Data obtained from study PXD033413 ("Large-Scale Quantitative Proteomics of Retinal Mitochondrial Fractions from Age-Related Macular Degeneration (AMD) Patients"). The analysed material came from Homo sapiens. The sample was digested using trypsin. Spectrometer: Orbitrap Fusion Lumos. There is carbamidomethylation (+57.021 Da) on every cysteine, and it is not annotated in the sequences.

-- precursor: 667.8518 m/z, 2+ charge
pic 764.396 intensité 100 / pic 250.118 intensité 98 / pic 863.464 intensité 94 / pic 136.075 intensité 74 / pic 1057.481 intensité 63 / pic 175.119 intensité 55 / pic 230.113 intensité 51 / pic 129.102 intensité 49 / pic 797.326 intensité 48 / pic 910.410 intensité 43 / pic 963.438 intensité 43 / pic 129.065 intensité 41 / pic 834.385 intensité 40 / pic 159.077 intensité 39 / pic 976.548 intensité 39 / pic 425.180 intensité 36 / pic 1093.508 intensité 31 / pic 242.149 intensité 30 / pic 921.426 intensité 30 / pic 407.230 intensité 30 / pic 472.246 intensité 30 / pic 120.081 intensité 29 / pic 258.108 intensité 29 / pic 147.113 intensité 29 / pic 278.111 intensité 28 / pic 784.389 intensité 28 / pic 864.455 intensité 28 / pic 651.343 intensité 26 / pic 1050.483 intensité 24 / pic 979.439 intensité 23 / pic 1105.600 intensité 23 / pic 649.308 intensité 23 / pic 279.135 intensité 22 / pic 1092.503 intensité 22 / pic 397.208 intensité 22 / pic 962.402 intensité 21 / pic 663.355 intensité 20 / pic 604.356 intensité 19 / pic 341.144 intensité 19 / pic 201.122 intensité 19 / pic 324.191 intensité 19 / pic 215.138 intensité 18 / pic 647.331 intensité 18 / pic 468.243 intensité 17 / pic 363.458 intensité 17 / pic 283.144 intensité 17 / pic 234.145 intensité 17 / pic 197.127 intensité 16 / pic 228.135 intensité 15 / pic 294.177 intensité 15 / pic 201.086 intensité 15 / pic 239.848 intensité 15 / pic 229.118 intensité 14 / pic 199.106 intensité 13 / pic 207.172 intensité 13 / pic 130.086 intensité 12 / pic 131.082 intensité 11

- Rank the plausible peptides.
  #1 TGAELVTCGSVLK - firm

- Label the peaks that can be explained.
  764.396 y7; 863.464 y8; 1057.481 b11-18; 230.113 b3; 129.102 y1-18; 159.077 b2; 976.548 y9; 472.246 b5; 258.108 internal GAE; 147.113 y1; 1105.600 y10; 663.355 y6; 341.144 b4-18; 130.086 y1-17; 131.082 a2

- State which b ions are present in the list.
  b2, b3 and b5.

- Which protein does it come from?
  Stromal cell-derived factor 2-like protein 1 (SDF2L1, Q9HCN8), residues 31 to 43.

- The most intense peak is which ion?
  What appears at m/z 764.396 is y7, namely the last 7 residues (TCGSVLK), charge 1+.